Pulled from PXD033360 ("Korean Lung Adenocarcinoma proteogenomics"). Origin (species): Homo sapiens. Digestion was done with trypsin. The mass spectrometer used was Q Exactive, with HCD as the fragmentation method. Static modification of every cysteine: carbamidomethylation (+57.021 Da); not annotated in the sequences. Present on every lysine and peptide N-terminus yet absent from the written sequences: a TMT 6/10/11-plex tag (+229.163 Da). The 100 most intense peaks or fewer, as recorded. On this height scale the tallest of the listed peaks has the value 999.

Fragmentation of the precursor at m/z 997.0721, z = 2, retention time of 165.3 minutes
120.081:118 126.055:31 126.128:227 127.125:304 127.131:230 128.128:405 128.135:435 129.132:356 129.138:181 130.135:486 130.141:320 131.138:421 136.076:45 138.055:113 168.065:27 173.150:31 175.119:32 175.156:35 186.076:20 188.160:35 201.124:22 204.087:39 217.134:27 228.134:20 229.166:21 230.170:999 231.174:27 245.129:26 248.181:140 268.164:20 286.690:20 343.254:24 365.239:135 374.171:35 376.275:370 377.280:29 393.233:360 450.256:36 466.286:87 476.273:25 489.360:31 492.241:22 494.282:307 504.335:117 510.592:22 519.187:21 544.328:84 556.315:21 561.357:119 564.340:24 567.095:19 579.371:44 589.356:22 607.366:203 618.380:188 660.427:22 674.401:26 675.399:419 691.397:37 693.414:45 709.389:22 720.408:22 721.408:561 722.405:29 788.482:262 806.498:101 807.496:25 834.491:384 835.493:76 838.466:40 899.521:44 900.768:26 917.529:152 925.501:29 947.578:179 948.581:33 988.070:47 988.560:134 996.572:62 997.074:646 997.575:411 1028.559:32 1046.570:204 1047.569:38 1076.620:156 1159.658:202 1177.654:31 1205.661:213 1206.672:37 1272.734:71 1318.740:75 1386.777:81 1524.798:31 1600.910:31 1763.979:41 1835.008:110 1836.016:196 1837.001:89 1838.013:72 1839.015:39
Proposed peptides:
- YTLNILEEIGGGQK (secure, 99%)
Bonds covered: 13 of 13
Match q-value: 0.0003
Protein match: Plastin-2 (LCP1, P13796)
Position in protein: 502-515
Precursor neutral mass: 1992.130 Da
Fragment matches: reporter = 126.128, reporter = 127.125, reporter = 127.131, reporter = 128.128, reporter = 128.135, reporter = 129.132, reporter = 129.138, reporter = 130.135, reporter = 130.141, reporter = 131.138, imm. Y = 136.076, int. LN = 228.134, whole tag = 230.170, whole tag isotope = 231.174, a_1 = 365.239, y_1 = 376.275, y_1 isotope = 377.280, b_1 = 393.233, a_2 = 466.286, b_2-H2O = 476.273, b_2 = 494.282, y_2 = 504.335, y_3-NH3 = 544.328, y_3 = 561.357, a_3 = 579.371, b_3-H2O = 589.356, b_3 = 607.366, y_4 = 618.380, y_5 = 675.399, a_4 = 693.414, b_4 = 721.408, b_4 isotope = 722.405, y_6 = 788.482, a_5 = 806.498, a_5 isotope = 807.496, b_5 = 834.491, b_5 isotope = 835.493, y_7-H2O = 899.521, y_7 = 917.529, b_6 = 947.578, b_6 isotope = 948.581, precursor-H2O++ = 988.070, precursor-NH3++ = 988.560, precursor++ = 997.074, precursor++ isotope = 997.575, y_8-H2O = 1028.559, y_8 = 1046.570, y_8 isotope = 1047.569, b_7 = 1076.620, y_9 = 1159.658, b_8 = 1205.661, b_8 isotope = 1206.672, y_10 = 1272.734, b_9 = 1318.740, y_11 = 1386.777, y_13 = 1600.910